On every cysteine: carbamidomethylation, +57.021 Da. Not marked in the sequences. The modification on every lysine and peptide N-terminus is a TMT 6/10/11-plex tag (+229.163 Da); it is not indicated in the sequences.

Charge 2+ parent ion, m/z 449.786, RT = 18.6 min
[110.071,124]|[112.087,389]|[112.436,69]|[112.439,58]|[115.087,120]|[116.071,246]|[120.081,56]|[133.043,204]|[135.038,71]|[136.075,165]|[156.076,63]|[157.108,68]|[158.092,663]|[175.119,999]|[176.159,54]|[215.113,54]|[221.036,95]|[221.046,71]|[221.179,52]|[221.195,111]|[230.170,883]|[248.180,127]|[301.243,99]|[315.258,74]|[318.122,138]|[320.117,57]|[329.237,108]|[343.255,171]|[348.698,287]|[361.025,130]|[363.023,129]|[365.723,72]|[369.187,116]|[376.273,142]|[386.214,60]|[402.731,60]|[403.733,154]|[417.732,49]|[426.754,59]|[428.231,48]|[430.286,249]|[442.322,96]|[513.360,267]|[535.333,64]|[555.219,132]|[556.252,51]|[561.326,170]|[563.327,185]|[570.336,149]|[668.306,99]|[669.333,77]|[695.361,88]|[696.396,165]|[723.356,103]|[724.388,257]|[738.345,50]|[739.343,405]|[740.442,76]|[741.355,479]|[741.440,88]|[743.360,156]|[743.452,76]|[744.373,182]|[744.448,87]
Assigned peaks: 175.119 [y1], 386.214 [y4], 570.336 [y6], 329.237 [b1], 442.322 [b2], 513.360 [b3], 157.108 [y1-H2O], 158.092 [y1-NH3], 215.113 [y2-NH3], 369.187 [y4-NH3], 301.243 [a1], 112.087 [Imm-R-NH3], 230.170 [intact tag]
First choice: VLAPGGR [90%]
PTMs: only the fixed ones
Monoisotopic mass: 897.5599 Da
Share of listed intensity explained: 38%
Backbone bonds with an ion: 4 of 6
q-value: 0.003

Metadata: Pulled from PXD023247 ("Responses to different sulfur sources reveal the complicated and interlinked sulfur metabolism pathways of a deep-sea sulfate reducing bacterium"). Organism: Oceanidesulfovibrio marinus. Sample conditions: run type: fraction series; strain: CS1; material: cells. Proteolysis: trypsin. Fragmentation by HCD; spectra measured on Q Exactive Plus.